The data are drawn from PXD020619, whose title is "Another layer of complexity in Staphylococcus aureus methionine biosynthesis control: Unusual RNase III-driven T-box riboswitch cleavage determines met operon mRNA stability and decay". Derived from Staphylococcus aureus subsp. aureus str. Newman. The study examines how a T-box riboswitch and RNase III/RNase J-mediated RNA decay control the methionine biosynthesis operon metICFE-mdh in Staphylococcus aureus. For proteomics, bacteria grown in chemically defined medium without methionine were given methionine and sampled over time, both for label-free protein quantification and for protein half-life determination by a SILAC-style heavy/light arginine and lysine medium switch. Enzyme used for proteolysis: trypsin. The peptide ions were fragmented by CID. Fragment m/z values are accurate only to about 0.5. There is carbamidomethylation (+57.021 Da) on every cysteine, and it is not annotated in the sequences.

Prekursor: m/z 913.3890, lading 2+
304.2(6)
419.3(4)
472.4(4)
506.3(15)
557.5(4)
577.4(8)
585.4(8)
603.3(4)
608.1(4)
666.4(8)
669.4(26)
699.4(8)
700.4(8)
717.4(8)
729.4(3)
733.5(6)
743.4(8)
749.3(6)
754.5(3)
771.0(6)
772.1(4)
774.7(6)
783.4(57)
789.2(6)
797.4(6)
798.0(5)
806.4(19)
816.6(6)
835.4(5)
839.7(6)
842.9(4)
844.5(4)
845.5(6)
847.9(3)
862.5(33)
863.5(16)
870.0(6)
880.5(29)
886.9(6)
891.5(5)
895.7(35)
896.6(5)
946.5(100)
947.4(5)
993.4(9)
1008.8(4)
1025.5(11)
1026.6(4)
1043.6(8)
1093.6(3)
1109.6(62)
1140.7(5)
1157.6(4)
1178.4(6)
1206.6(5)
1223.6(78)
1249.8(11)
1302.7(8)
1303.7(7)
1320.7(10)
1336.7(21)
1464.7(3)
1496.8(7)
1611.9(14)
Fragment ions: y2+ +ER 304.2, y3+ +D 419.3, y4+ +S 506.3, y5+ +Y 669.4, y6+ +N 783.4, y7+ +Y 946.5, y8+ +Y 1109.6, y9+ +N 1223.6, y10+ +L 1336.7, y11+ +C 1496.8, y12+ +D 1611.9, y12++ 806.4, b6+ 717.4, b7+ +Y 880.5, b8+ +Y 1043.6, b9+ +N 1157.6, b10+ +Y 1320.7, y9-NH3+ 1206.6, b5-H2O+ 585.4, b6-H2O+ 699.4, b6-NH3+ 700.4, b7-H2O+ 862.5, b8-H2O+ 1025.5, b9-NH3+ 1140.7, b10-H2O+ 1302.7, y7+ isotope 947.4
Candidate: TIDCLNYYNYSDER
Reliability: very high, 99%
Could also be: none close
Modifications: only the fixed ones
Molecular formula: C78H112N20O29S
Calculated mass: 1824.7625 Da
Precursor error: +0.5 ppm
Matched intensity: 70%
Bond coverage: 11 of 13
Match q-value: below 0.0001
Source protein: bis(5'-nucleosyl)-tetraphosphatase (symmetrical) (NWMN_1495, A0A0H3KGS5)
Taxon: Staphylococcus aureus
Stretches of unproven order: T1-I2, E13-R14